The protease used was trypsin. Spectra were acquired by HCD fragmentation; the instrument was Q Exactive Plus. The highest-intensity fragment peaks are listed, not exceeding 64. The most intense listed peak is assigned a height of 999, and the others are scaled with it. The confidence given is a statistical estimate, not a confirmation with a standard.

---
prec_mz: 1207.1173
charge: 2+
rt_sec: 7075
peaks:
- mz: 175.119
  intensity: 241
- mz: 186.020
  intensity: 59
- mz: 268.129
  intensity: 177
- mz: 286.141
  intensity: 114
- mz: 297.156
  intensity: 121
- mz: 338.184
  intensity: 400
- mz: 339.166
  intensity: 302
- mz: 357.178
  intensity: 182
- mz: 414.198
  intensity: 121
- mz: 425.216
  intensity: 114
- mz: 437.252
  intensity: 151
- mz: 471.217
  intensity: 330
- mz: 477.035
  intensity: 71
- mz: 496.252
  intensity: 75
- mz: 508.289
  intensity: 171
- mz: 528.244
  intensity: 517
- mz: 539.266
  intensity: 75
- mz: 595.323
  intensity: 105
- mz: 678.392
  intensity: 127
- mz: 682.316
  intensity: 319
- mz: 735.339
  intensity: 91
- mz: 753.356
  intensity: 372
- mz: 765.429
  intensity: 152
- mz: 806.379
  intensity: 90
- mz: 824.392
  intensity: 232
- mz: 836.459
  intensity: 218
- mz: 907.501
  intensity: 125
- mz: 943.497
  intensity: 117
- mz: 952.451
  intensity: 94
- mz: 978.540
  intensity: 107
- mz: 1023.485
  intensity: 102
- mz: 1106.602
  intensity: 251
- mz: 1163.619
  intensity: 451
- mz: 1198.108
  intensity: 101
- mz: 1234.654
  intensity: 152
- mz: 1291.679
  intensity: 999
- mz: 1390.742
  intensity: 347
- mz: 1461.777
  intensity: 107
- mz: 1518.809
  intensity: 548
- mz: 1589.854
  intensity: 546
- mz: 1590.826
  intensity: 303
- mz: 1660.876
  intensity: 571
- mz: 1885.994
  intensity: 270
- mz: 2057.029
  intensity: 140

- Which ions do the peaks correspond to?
  y1 175.12, y2 338.18, y3 437.25, y4 508.29, y6 678.39, y7 765.43, y8 836.46, y9 907.50, y10 978.54, y12 1106.60, y13 1163.62, y14 1234.65, y15 1291.68, y16 1390.74, y17 1461.78, y18 1518.81, y19 1589.85, y20 1660.88, y23 1885.99, y23++ 943.50, b3 286.14, b4 357.18, b5 414.20, b6 471.22, b7 528.24, b9 682.32, b10 753.36, b11 824.39, b13 952.45, b14 1023.49, b3-H2O 268.13, b4-H2O 339.17, b10-H2O 735.34, b11-H2O 806.38, p-H2O++ 1198.11, PGAA internal 297.16, PGAAAG internal 425.22

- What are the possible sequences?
  [Acetyl]-AATAGGGPGAAAGAVGAGGAAAASGLAVYR
Reliability: 99%

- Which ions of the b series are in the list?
  b3, b4, b5, b6, b7, b9, b10, b11, b13 and b14.

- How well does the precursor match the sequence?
  Error in ppm: +2.3 (calculated m/z 1207.1146).

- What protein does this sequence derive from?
  SWI/SNF complex subunit SMARCC1 (Smarcc1, P97496), residues 2 to 31.

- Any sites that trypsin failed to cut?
  Zero.